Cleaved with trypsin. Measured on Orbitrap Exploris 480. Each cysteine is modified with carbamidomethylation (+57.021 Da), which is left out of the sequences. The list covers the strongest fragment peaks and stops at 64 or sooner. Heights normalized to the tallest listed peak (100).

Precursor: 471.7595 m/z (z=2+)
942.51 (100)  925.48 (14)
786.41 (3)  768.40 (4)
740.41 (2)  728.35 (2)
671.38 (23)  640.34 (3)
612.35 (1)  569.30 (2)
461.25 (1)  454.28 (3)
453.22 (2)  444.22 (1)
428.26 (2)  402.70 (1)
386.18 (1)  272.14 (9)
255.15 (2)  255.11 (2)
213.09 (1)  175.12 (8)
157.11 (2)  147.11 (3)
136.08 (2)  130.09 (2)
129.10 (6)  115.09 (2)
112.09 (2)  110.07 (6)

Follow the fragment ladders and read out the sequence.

With a charge of 2+, the precursor at m/z 471.7595 amounts to 941.504 Da as a neutral molecule.

We read the y series from the C-terminus, starting from water plus a proton (19.018):
y1 175.12: +156.10 = R
y? 461.25: +286.13 = a stretch that the mass alone does not identify
y? 671.38: +210.13 = possibly L/I + P (order not shown)
y? 786.41: +115.03 = D
Interval from the last y ion to the full peptide (MH+): 156.10 = R

Here is the b series, read from the N-terminus and starting from a proton (1.007):
b2 272.14: +271.13 = possibly D + R (order not shown)
b? 569.30: +297.16 = a stretch that the mass alone does not identify
b? 640.34: +71.04 = A
b? 768.40: +128.06 = Q
What is left from the last b ion to MH+ less water: 156.10 = R

b 569.30 plus y 461.25 differs from the neutral mass plus two protons by 87.03 = S

That gives RD[210.13]SAQR; these steps do not settle the rest.

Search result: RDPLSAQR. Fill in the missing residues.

210.13 = PL (calculated 210.137)
The whole peptide comes to 941.504 Da, against 941.504 measured.

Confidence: 0.99
What each peak is:
immonium R-NH3	112.09
y1-H2O	157.11
y1	175.12
b2-NH3	255.11
b2	272.14
y4-NH3	444.22
y4	461.25
b5	569.30
a6	612.35
b6	640.34
y6	671.38
a7	740.41
b7	768.40
y7	786.41
precursor	942.51